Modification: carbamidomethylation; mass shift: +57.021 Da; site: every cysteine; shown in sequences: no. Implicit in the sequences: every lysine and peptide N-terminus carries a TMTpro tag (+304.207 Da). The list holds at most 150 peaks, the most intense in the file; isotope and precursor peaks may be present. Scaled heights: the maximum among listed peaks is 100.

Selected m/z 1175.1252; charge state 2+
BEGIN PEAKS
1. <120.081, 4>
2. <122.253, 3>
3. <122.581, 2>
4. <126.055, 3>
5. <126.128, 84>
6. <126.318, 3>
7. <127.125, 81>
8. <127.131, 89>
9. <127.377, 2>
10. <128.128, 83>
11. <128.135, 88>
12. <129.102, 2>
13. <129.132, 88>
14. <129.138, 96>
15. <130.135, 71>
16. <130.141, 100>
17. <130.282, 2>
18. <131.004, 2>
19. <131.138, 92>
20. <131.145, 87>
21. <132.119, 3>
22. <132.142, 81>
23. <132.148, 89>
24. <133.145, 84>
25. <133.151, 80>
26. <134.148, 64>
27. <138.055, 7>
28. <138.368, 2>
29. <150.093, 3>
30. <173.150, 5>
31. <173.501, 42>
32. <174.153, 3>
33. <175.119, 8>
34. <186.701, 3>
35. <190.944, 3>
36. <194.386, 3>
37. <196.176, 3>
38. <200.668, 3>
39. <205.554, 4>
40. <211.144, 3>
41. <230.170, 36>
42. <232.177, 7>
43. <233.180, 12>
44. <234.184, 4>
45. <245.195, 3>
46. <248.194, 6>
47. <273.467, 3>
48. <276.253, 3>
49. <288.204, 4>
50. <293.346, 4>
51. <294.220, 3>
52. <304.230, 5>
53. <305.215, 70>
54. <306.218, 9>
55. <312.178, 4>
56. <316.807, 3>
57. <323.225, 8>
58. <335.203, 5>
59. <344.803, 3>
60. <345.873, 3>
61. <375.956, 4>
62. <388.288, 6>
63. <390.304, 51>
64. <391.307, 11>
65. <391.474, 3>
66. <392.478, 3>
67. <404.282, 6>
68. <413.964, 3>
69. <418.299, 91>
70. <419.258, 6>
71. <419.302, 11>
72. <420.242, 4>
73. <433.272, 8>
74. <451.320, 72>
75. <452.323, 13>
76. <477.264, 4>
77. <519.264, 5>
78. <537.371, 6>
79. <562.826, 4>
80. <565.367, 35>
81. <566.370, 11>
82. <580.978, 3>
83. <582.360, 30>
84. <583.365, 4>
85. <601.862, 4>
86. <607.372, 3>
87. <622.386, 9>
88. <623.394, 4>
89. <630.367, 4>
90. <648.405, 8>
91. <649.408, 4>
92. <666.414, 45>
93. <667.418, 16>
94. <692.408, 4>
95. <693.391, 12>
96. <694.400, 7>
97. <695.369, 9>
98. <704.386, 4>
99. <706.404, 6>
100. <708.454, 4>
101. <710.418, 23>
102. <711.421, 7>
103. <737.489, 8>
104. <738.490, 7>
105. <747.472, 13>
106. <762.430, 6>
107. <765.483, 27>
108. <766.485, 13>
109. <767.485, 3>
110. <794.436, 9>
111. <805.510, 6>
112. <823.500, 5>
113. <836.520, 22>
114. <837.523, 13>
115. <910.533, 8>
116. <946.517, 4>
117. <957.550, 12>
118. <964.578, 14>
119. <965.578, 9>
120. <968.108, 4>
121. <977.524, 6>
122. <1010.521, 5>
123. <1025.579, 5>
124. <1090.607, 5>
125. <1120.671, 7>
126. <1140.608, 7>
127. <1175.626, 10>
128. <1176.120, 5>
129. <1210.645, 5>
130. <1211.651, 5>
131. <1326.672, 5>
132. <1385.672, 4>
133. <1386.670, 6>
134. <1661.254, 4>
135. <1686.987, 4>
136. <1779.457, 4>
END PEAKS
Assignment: IFTVAQMDDNSIQMK, firm, 99%
Calculated mass: 2348.2365 Da | Precursor mass error: -0.3 ppm | Explained intensity: 82% | Bond coverage: 12 of 14 | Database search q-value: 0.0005 | Observed mass: 2348.236 Da | Residues the ladder does not order: M7-D8, D9-N10
Annotated peaks: 451.320 y1 +K | 582.360 y2 +M | 710.418 y3 +Q | 823.500 y4 +I | 910.533 y5 +S | 1385.672 y9 | 418.299 b1 +I | 565.367 b2 +F | 666.414 b3 +T | 765.483 b4 +V | 836.520 b5 +A | 964.578 b6 +Q | 1210.645 b8 +MD | 692.408 y3-H2O | 693.391 y3-NH3 | 648.405 b3-H2O | 747.472 b4-H2O | 390.304 a1 | 537.371 a2 | 737.489 a4 | 120.081 immonium F | 305.215 intact tag | 126.128 reporter ion | 127.125 reporter ion | 127.131 reporter ion | 128.128 reporter ion | 128.135 reporter ion | 129.132 reporter ion | 129.138 reporter ion | 130.135 reporter ion | 130.141 reporter ion | 131.138 reporter ion | 131.145 reporter ion | 132.142 reporter ion | 132.148 reporter ion | 133.145 reporter ion | 133.151 reporter ion | 134.148 reporter ion | 306.218 intact tag 13C | 391.307 a1 13C | 419.302 b1 13C | 452.323 y1 13C | 566.370 b2 13C | 583.365 y2 13C | 649.408 b3-H2O 13C | 667.418 b3 13C | 694.400 y3-NH3 13C | 711.421 y3 13C | 738.490 a4 13C | 766.485 b4 13C | 767.485 b4 13C2 | 837.523 b5 13C | 965.578 b6 13C | 1211.651 b8 13C | 1386.670 y9 13C

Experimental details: Organism(s): Rattus norvegicus. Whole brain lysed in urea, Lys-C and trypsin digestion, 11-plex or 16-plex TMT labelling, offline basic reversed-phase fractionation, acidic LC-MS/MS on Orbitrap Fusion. The sample: material: whole brain. Digestion was done with trypsin. Note that the data were acquired on Orbitrap Fusion with HCD fragmentation.